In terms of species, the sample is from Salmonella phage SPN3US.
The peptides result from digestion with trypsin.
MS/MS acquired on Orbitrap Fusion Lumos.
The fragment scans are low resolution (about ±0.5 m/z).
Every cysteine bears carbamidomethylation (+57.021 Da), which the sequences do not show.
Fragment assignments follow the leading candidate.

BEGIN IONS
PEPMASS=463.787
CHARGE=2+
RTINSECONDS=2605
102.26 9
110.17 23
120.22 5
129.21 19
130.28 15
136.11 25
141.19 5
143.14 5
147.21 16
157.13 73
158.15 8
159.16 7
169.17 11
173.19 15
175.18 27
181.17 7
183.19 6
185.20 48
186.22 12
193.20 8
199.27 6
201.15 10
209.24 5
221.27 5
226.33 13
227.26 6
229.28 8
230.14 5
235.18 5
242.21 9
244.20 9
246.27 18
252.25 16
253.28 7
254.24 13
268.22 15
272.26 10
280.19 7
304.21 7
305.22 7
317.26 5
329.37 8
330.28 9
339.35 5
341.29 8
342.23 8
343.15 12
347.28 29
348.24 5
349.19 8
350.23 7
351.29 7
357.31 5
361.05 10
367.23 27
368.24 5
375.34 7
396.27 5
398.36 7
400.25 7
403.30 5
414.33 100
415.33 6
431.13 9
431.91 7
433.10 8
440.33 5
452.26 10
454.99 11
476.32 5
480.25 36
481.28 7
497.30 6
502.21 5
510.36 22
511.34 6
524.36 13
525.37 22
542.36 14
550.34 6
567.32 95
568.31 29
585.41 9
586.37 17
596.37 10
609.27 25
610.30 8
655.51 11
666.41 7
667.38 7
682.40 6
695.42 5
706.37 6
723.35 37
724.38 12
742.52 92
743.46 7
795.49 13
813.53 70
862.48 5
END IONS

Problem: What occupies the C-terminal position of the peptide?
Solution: Lysine (K).

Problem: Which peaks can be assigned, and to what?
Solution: 129.21 -> y1-H2O; 147.21 -> y1; 157.13 -> a2; 185.20 -> b2; 244.20 -> a3; 246.27 -> y2; 254.24 -> b3-H2O; 272.26 -> b3; 317.26 -> y3; 357.31 -> a4; 367.23 -> b4-H2O; 368.24 -> b4-H2O 13C; 414.33 -> y4; 415.33 -> y4 13C; 454.99 -> precursor-H2O++; 525.37 -> y5-NH3; 542.36 -> y5; 655.51 -> y6; 742.52 -> y7; 743.46 -> y7 13C; 795.49 -> y8-H2O; 813.53 -> y8

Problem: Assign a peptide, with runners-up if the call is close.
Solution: IASLQPAVK 0.99